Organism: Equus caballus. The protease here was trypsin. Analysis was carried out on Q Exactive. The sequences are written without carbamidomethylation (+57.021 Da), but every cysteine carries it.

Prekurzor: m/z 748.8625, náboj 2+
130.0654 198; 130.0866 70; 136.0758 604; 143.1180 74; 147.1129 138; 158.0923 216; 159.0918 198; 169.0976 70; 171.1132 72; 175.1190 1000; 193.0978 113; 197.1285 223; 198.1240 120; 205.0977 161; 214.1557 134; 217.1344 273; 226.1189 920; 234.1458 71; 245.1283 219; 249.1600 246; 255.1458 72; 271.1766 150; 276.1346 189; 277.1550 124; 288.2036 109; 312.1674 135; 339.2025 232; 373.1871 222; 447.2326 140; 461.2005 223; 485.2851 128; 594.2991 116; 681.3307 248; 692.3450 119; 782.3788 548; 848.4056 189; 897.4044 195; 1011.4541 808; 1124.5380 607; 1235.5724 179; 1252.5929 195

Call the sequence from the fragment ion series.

Precursor m/z = 748.8625, charge = 2+, neutral mass = 1495.710 Da.

y ions, from the C-terminus, starting at water plus a proton (19.018):
y1 175.1190: +156.1012 = R
y? 447.2326: +272.1136 = an unassigned stretch
y? 594.2991: +147.0665 = F
y? 681.3307: +87.0316 = S
y? 782.3788: +101.0481 = T
y? 897.4044: +115.0256 = D
y? 1011.4541: +114.0497 = N
y? 1124.5380: +113.0839 = L/I
y? 1252.5929: +128.0549 = Q
Difference between MH+ and the last y ion: 244.12 = a gap that could be F + P, or L/I + M

In the b series, reading runs from the N-terminus and begins at a proton (1.007):
b2 245.1283: +244.1210 = a gap that could be F + P, or L/I + M
b3 373.1871: +128.0588 = Q
b? 1235.5724: +862.3853 = an unassigned stretch
From the last b ion to the whole peptide (MH+ - H2O): 243.13 = a gap that could be D + K, or R + S

Given the precursor mass, the b ion at 1235.5724 and the y ion at 447.2326 break bonds that are 185.08 apart: a gap that could be A + N, or G + Q
Given the precursor mass, the b ion at 1235.5724 and the y ion at 175.1190 break bonds that are 87.03 apart: S

Result: {244.1210}QLNDTSF{185.08}SR, incomplete where a mass is shown. Leu and Ile weigh the same, so both are written L.

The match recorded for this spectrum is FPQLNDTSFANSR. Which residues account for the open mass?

- FP: calculated 244.121, observed 244.1210
- AN: calculated 185.080, observed 185.08
The whole peptide comes to 1495.706 Da, against 1495.710 measured.

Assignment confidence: very strong, 99%
Fragment annotation: y1-NH3 = 158.0923, y1 = 175.1190, PQ-CO internal = 198.1240, a2 = 217.1344, PQ internal = 226.1189, b2 = 245.1283, PQL internal = 339.2025, b3 = 373.1871, y4 = 447.2326, y5 = 594.2991, y6 = 681.3307, y7 = 782.3788, y8 = 897.4044, y9 = 1011.4541, y10 = 1124.5380, b11 = 1235.5724, y11 = 1252.5929